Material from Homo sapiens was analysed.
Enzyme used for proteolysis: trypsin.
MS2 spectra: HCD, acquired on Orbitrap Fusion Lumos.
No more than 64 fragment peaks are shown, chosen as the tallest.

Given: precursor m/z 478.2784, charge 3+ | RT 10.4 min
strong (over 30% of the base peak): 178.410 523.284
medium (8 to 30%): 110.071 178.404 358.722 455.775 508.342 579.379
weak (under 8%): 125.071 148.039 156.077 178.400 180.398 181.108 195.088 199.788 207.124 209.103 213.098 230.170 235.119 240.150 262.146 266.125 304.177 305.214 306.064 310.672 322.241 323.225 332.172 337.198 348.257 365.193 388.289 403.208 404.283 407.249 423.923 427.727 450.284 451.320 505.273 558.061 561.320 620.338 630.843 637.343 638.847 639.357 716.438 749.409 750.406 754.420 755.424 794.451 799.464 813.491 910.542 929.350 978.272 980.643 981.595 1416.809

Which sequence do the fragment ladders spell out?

The precursor, m/z 478.2784 with charge state 3+, has neutral mass 1431.813 Da.

We read the y series from the C-terminus, starting from water plus a proton (19.018):
y1 451.320: +432.302 = K(+304.21)
y2 508.342: +57.022 = G
y3 579.379: +71.037 = A
y4 716.438: +137.059 = H
y5 813.491: +97.053 = P
y6 910.542: +97.051 = P
What remains between the final y ion and the whole peptide (MH+)? 522.28 = a gap (could be A + M(+15.99), or M + S, after taking off the terminal +304.21, in either order)

b ladder, read from the N-terminal end, beginning with a proton (1.007):
b(n) 523.284: +522.277 = a gap (could be A + M(+15.99), or M + S, after taking off the terminal +304.21, in either order)
b(n) 620.338: +97.054 = P

What the steps support is <gap 522.277>PPHAGK[TMTpro]; they leave the rest open.

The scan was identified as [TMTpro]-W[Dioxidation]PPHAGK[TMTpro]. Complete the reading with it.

522.277 Da is [TMTpro]-W[Dioxidation], whose residues add up to 522.276.
Whole peptide: calculated 1431.812 Da, measured 1431.813.

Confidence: 0.90
Peak labels:
* 110.071 = imm H
* 266.125 = internal HAG
* 305.214 = tag ion
* 332.172 = internal PPH
* 358.722 = y4++
* 403.208 = internal PPHA
* 407.249 = y5++
* 427.727 = b4++
* 451.320 = y1
* 455.775 = y6++
* 508.342 = y2
* 523.284 = b1
* 579.379 = y3
* 620.338 = b2
* 716.438 = y4
* 813.491 = y5
* 910.542 = y6